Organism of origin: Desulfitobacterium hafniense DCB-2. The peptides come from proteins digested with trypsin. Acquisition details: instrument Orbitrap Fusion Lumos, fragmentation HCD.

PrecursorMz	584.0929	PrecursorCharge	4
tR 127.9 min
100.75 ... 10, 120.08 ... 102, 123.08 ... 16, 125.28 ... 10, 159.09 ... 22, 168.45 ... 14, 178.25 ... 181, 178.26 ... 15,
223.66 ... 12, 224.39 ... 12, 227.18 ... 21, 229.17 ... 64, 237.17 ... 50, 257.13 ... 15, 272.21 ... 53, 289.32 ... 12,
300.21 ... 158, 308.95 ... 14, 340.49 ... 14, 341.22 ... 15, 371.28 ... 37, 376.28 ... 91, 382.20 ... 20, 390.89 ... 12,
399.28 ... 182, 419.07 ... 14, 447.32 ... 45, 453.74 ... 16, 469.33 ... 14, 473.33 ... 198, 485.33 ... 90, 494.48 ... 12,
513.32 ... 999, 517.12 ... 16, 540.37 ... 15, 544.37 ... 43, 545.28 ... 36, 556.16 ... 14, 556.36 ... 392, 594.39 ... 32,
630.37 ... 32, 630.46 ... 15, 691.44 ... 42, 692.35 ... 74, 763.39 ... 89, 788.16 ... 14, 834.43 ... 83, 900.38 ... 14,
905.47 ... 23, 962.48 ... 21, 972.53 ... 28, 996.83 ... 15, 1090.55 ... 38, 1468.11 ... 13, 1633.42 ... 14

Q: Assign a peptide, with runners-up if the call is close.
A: [TMT6plex]-EGEFAAAGQLLLNVFAPK[TMT6plex], 99%

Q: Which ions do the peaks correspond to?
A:
- imm. F, 120.08
- y2++, 237.17
- internal AGQ, 257.13
- internal LLN, 341.22
- y1+, 376.28
- y2+, 473.33
- y3+, 544.37
- b3+, 545.28
- y4+, 691.44
- b4+, 692.35
- b5+, 763.39
- b6+, 834.43
- b7+, 905.47
- b8+, 962.48
- b9+, 1090.55

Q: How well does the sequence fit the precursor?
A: The calculated value is m/z 584.0872, and the resulting error is +9.8 ppm.